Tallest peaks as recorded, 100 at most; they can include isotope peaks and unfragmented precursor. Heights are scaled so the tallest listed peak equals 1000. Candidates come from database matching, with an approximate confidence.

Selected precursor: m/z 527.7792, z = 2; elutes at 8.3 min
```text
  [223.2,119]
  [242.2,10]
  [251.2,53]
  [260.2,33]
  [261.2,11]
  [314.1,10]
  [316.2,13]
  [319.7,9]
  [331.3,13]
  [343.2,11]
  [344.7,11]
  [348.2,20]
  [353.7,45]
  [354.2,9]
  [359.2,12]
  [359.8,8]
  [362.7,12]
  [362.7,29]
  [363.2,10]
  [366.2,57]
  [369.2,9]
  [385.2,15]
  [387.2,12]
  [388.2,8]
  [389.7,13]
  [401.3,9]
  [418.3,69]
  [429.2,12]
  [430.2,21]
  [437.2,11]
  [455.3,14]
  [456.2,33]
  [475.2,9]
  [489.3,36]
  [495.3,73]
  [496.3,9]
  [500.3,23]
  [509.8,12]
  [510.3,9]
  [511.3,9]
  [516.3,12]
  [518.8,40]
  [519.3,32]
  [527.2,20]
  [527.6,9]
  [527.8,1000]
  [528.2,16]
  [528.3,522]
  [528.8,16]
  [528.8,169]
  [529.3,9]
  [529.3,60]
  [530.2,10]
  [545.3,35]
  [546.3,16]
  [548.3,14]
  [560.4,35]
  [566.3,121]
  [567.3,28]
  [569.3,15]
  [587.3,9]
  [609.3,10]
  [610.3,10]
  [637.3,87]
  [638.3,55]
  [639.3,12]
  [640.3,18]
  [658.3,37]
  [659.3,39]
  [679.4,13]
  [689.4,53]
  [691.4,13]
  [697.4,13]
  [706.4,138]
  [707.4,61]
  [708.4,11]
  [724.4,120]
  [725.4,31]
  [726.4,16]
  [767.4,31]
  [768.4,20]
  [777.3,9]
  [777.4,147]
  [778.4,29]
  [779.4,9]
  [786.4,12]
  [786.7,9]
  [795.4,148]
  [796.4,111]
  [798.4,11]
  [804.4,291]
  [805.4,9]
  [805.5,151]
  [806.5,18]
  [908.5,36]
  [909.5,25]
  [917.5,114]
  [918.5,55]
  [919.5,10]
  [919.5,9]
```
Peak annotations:
y_8: 804.4
b_8: 795.4
b_8-H2O: 777.4
b_7-H2O: 706.4
b_5: 566.3
b_7: 724.4
a_2: 223.2
y_9: 917.5
b_6: 637.3
b_4: 495.3
y_4: 418.3
b_7-H2O 13C: 707.4
b_3: 366.2
y_9 13C: 918.5
b_2: 251.2
y_7: 689.4
precursor-H2O++: 518.8
y_5: 489.3
b_9: 908.5
y_6: 560.4
y_2: 260.2
b_7 13C: 725.4
a_8: 767.4
b_7++: 362.7
b_8-H2O 13C: 778.4
b_5 13C: 567.3
b_9 13C: 909.5
b_3-H2O: 348.2
b_5-H2O: 548.3
y_3: 331.3
y_8-H2O: 786.4
y_2-H2O: 242.2
y_4-NH3: 401.3
y_8 13C: 805.4
b_4 13C: 496.3
Matches: {"HIDEAASAIK": "confident, 99%"}
Molecular formula: C45H75N13O16 | Mass error: -1.5 ppm | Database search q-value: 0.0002 | From protein: Vacuolar amino acid transporter 1 (AVT1, P47082) | Taxon: Saccharomyces cerevisiae | Cleavage: one end was not made by the enzyme

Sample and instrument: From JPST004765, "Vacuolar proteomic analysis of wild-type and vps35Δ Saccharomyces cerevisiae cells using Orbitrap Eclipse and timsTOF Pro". Organism(s): Saccharomyces cerevisiae. Sample details: strain: BY4741; material: isolated vacuoles; genotype: wild type; time: stationary phase. Proteins were proteolysed with trypsin. The fragment scans are low resolution (about ±0.5 m/z).